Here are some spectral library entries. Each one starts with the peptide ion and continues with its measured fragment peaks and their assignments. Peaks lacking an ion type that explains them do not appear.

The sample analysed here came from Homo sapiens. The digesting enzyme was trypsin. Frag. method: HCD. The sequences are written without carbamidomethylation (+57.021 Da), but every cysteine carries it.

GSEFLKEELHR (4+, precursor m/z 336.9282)
pic 110.072 / 14.7 (immonium H)
pic 117.066 / 23.8 (a2)
pic 120.081 / 73.0 (immonium F)
pic 145.061 / 12.3 (b2)
pic 156.593 / 21.3 (y2(2+))
pic 158.093 / 4.4 (y1-NH3)
pic 175.119 / 57.8 (y1)
pic 189.087 / 57.0 (internal-SE-CO)
pic 199.072 / 7.4 (internal-SE-H2O)
pic 213.137 / 20.0 (y3(2+))
pic 217.082 / 28.8 (internal-SE)
pic 242.187 / 12.9 (internal-LK)
pic 256.093 / 6.4 (b3-H2O)
pic 268.652 / 7.0 (y4-H2O(2+))
pic 294.168 / 6.5 (y2-H2O)
pic 295.152 / 5.0 (y2-NH3)
pic 308.849 / 6.8 (y7(3+))
pic 309.180 / 7.1 (y7(3+) M+1)
pic 312.179 / 74.4 (y2)
pic 322.673 / 4.8 (b6-H2O(2+))
pic 332.425 / 5.4 (precursor-H2O(4+))
pic 332.678 / 6.9 (precursor-H2O(4+) M+1)
pic 333.172 / 21.1 (y5-H2O(2+))
pic 342.178 / 5.9 (y5(2+))
pic 357.870 / 27.6 (y8(3+))
pic 364.151 / 4.5 (internal-SEF)
pic 387.189 / 5.8 (internal-KEE)
pic 397.219 / 5.9 (y6-H2O(2+))
pic 397.713 / 26.2 (y6-NH3(2+))
pic 406.226 / 78.1 (y6(2+))
pic 425.263 / 40.3 (y3)
pic 453.763 / 5.9 (y7-H2O(2+))
pic 462.768 / 37.5 (y7(2+))
pic 518.300 / 5.6 (internal-EFLK)
pic 536.302 / 43.1 (y8(2+))
pic 554.306 / 42.6 (y4)
pic 600.823 / 5.5 (y9(2+))
pic 665.339 / 15.3 (y5-H2O)
pic 683.349 / 100.0 (y5)
pic 811.446 / 43.3 (y6)
pic 924.527 / 6.3 (y7)
ID confidence: almost certain, 99%

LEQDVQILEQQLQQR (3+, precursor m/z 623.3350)
pic 101.072 / 50.7 (immonium Q)
pic 102.055 / 31.7 (immonium E)
pic 158.093 / 8.6 (y1-NH3)
pic 175.120 / 77.1 (y1)
pic 199.181 / 28.3 (internal-IL-CO)
pic 214.155 / 9.9 (internal-QI-CO)
pic 215.139 / 65.9 (a2)
pic 227.176 / 13.5 (internal-IL)
pic 240.098 / 75.4 (internal-EQ-H2O)
pic 242.150 / 24.0 (internal-QI)
pic 243.133 / 57.5 (b2)
pic 244.093 / 39.7 (internal-QD)
pic 257.125 / 13.8 (internal-QQ)
pic 258.108 / 25.5 (internal-EQ)
pic 286.150 / 13.4 (y2-NH3)
pic 303.177 / 44.2 (y2)
pic 343.162 / 55.7 (internal-QDV)
pic 353.182 / 9.2 (b3-H2O)
pic 371.192 / 35.0 (b3)
pic 414.209 / 25.9 (y3-NH3)
pic 431.235 / 74.5 (y3)
pic 486.220 / 34.6 (b4)
pic 544.322 / 85.0 (y4)
pic 557.292 / 11.8 (a5)
pic 567.280 / 10.0 (b5-H2O)
pic 585.288 / 41.8 (b5)
pic 655.348 / 20.1 (y5-NH3)
pic 672.380 / 68.6 (y5)
pic 713.342 / 51.6 (b6)
pic 783.410 / 33.5 (y6-NH3)
pic 800.434 / 78.3 (y6)
pic 826.428 / 29.5 (b7)
pic 911.470 / 8.9 (y7-H2O)
pic 912.457 / 33.8 (y7-NH3)
pic 929.481 / 100.0 (y7)
pic 1042.557 / 49.7 (y8)
ID confidence: almost certain, 99%